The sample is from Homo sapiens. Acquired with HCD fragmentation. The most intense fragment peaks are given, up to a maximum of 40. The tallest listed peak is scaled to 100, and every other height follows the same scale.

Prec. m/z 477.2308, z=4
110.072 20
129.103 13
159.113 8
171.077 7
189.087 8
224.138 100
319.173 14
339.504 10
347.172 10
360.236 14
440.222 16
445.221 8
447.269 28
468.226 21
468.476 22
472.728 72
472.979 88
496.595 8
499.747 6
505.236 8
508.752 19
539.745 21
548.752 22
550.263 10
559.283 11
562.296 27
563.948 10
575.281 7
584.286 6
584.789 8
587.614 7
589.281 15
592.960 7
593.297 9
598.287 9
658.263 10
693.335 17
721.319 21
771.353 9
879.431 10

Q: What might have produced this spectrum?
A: ESSDKEITHSVMDSGRK (confidence 0.99)

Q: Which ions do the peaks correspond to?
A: y3 (360.236); y4 (447.269); y4²⁺ (224.138); y5 (562.296); y6 (693.335); y6²⁺ (347.172); y8 (879.431); y8²⁺ (440.222); y9²⁺ (508.752); y9³⁺ (339.504); y13³⁺ (496.595); y15³⁺ (563.948); y16³⁺ (592.960); y1-H2O (129.103); y9-H2O²⁺ (499.747); b6-H2O (658.263); b7-H2O (771.353); b9-H2O²⁺ (505.236); b10-H2O²⁺ (548.752); b11-H2O²⁺ (598.287); b13-H2O²⁺ (721.319); a2 (189.087); p-H2O⁴⁺ (472.728); p-NH3⁴⁺ (472.979); Imm-H (110.072); y16³⁺ 13C (593.297)

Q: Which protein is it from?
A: Protein DDI1 homolog 1 (DDI1, Q8WTU0), residues 378 to 394.